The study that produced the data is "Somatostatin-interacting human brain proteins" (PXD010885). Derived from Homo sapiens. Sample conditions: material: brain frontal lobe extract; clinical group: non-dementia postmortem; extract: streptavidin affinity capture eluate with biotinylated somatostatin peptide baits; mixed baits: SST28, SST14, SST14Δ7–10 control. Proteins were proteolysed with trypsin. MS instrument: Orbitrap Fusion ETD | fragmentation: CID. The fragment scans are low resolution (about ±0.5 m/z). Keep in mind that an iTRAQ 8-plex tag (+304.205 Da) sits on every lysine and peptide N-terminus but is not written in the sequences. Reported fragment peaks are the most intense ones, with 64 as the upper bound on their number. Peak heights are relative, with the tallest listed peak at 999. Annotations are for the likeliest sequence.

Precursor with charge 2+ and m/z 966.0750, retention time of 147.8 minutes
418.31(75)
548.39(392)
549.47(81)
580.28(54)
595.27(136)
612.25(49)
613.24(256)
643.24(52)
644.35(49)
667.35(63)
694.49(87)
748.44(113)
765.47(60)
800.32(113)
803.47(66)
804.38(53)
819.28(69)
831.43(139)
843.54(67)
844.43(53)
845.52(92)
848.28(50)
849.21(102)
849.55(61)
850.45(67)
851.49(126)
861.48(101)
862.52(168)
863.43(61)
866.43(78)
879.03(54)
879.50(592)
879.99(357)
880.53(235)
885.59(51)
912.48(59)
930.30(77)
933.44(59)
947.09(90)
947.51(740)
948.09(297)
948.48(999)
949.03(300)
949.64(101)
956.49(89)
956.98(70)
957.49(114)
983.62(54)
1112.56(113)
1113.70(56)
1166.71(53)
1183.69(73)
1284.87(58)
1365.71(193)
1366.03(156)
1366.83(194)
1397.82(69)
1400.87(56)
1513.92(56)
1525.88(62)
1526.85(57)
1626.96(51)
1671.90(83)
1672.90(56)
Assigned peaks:
y2: 548.39
y4: 748.44
y5: 819.28
y6: 948.48
y8: 1166.71
y10: 1400.87
y11: 1513.92
b1: 418.31
b3: 694.49
b4: 765.47
b5: 912.48
b6: 983.62
b7: 1112.56
b8: 1183.69
b9: 1284.87
b10-H2O: 1365.71
precursor-H2O++: 956.98
y2 isotope: 549.47
b7 isotope: 1113.70
Top hit: LLYAFAEATVPK [high, 99%]
Mods: only the fixed ones
Chemical formula: C78[13C]14H147N19[15N]2O23
Calculated mass: 1930.1389 Da
Intensity explained: 31%
Cleavages seen: 10 of 11
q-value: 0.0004
Protein's organism: Homo sapiens
Stretches of unproven order: P11-K12